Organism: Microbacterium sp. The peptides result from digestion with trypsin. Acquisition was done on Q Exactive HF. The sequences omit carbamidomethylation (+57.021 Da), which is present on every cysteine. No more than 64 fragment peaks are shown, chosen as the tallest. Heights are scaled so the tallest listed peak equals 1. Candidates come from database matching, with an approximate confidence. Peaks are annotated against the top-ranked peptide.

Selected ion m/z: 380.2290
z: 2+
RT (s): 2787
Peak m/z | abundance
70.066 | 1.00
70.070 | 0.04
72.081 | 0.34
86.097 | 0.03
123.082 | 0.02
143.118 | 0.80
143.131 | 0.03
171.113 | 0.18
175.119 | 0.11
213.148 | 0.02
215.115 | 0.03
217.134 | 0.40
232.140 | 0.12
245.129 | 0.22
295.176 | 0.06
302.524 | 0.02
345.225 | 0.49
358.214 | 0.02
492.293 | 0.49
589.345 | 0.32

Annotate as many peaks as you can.
70.066 immonium P, 72.081 immonium V, 86.097 immonium L/I, 143.118 a2, 171.113 b2, 175.119 y1, 215.115 y2-NH3, 217.134 int PF-CO, 232.140 y2, 245.129 int PF, 295.176 y5 2+, 345.225 y3, 358.214 int PFI, 492.293 y4, 589.345 y5

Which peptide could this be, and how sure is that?
AVPFIGR (99%)

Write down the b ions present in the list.
b2.

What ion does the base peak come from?
m/z 70.066 is assigned as immonium P, that is, the immonium ion of proline.